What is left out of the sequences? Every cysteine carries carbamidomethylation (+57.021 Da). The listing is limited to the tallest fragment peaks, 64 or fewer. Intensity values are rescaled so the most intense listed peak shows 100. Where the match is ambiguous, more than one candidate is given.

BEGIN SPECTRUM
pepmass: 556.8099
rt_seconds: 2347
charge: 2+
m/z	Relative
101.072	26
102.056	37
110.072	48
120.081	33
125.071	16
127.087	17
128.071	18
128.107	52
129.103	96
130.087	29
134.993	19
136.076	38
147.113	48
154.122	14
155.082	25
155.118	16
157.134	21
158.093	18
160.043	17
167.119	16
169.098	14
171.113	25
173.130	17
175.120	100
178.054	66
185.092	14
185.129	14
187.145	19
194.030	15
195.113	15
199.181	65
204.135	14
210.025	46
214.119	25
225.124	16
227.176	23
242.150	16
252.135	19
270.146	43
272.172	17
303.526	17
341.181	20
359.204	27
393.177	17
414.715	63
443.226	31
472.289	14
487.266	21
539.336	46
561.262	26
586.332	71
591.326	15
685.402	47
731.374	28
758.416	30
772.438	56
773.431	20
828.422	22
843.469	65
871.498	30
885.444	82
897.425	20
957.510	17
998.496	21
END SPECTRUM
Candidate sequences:
- [Acetyl]-LNASVVQPSR (confidence 85%)
Elemental formula: C47H81N15O16; Monoisotopic mass: 1111.5986 Da; Bond coverage: 8 of 9
Explained peaks: 101.072 (immonium Q); 128.107 (a1); 158.093 (y1-NH3); 175.120 (y1); 242.150 (a2); 252.135 (b2-H2O); 270.146 (b2); 341.181 (b3); 359.204 (y3); 487.266 (y4); 586.332 (y5); 685.402 (y6); 772.438 (y7); 843.469 (y8); 957.510 (y9)

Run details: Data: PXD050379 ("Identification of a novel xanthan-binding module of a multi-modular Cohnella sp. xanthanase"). The sample derives from Cohnella sp. Experimental condition: strain: 56 VKM B-36720; genome: JAZDQE000000000; material: culture supernatant (secretome); extract: in-gel tryptic digest. Protease for the digest: trypsin. The instrument was Q Exactive HF, and the fragmentation method was HCD.